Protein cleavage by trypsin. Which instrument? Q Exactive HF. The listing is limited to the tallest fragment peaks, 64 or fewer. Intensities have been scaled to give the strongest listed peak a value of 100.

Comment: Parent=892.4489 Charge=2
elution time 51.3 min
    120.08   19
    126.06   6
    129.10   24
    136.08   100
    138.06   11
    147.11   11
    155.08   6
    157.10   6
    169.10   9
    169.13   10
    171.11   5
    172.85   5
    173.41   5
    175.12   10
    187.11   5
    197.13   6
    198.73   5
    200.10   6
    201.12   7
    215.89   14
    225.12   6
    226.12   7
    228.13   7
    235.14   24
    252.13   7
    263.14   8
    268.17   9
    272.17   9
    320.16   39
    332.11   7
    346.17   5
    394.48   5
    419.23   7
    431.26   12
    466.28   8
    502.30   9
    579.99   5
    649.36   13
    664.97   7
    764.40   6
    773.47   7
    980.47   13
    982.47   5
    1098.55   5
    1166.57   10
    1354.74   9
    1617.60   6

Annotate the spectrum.
147.11 [y1], 431.26 [y4], 502.30 [y5], 649.36 [y6], 980.47 [y9], 1166.57 [y11], 157.10 [b2], 320.16 [b3], 419.23 [b4], 129.10 [a2], 169.10 [int(SV-H2O)], 171.11 [int(VA)], 187.11 [int(SV)], 200.10 [int(AQ)], 201.12 [int(VT)], 235.14 [int(VY-CO)], 263.14 [int(VY)], 120.08 [imm(F)], 136.08 [imm(Y)]

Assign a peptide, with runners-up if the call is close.
GVYVAQSVTDDFANGIK
Reliability: 99%

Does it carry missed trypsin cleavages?
Zero missed sites.

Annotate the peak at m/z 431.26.
m/z 431.26 corresponds to y4, i.e. the last 4 residues (NGIK), charge 1+.

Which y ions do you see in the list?
y1, y4, y5, y6, y9 and y11.

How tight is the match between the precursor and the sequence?
The m/z calculates to 892.4467, so the error is +2.5 ppm.